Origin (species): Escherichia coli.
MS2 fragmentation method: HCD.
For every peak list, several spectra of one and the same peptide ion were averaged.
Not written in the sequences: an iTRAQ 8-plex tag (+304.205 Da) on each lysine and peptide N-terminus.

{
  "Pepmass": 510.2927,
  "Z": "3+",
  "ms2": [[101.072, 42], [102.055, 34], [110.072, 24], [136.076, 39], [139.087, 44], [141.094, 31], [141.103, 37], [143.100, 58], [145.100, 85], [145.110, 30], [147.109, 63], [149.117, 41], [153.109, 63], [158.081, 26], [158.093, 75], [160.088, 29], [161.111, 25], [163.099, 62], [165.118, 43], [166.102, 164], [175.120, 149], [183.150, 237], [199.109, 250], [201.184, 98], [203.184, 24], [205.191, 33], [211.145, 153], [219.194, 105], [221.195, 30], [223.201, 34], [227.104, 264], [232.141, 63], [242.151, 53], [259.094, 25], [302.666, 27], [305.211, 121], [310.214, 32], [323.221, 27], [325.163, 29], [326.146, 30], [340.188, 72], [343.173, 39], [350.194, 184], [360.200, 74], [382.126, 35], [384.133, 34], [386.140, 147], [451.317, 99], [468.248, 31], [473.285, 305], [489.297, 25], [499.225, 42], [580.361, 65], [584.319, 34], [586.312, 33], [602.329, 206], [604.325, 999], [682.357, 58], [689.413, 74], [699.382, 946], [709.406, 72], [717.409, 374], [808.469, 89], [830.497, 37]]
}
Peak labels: 101.072 is imm. Q, 102.055 is imm. E, 158.093 is y1-NH3, 175.120 is y1, 183.150 is IP-CO internal, 199.109 is PE-CO internal, 211.145 is IP internal, 227.104 is PE internal, 232.141 is y2, 242.151 is LQ internal, 305.211 is whole tag, 340.188 is IPE internal, 343.173 is y3-NH3, 350.194 is y6²⁺, 360.200 is y3, 468.248 is PELQ internal, 473.285 is y4, 489.297 is b2, 584.319 is y5-H2O, 586.312 is b3-H2O, 602.329 is y5, 604.325 is b3, 682.357 is y6-NH3, 689.413 is a4, 699.382 is y6, 717.409 is b4, 830.497 is b5
Best hit: PSDLIPELQGR
Estimated confidence: very high
Formula: C60[13C]7H113N18[15N]O21; Monoisotopic mass: 1527.8564 Da; Matched intensity: 72%; Cleavages seen: 9 of 10; Organism: Escherichia coli; Residues the ladder does not order: P1-S2